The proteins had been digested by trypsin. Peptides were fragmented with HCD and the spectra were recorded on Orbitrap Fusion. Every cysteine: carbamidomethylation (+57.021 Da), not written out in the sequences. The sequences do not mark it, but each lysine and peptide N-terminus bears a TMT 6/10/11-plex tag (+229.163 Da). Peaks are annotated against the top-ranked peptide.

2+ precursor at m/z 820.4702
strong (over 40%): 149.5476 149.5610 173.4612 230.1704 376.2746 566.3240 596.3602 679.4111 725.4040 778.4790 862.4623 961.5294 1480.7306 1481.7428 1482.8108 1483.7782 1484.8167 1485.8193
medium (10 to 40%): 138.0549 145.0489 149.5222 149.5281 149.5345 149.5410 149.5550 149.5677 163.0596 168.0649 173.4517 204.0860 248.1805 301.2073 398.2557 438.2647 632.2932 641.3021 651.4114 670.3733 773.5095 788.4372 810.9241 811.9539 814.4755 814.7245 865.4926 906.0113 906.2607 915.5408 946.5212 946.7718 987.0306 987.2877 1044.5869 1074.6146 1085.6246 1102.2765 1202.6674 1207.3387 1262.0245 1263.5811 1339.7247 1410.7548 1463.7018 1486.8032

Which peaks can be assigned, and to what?
ion	m/z
whole tag	230.17
b1	301.21
y1	376.27
b2	438.26
b3	566.32
y3	596.36
a4	651.41
y9^2	670.37
b4	679.41
y4	725.40
b5	778.48
precursor-17^2	811.95
y5	862.46
b6	915.54
y6	961.53
b7	1044.59
y7	1074.61
y8	1202.67
y9	1339.72

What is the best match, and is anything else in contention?
AHQLVHEGYK
Match probability: 0.99
Competing matches: none

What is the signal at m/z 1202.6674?
That peak, m/z 1202.6674, is y8: the last 8 residues (QLVHEGYK), charge 1+.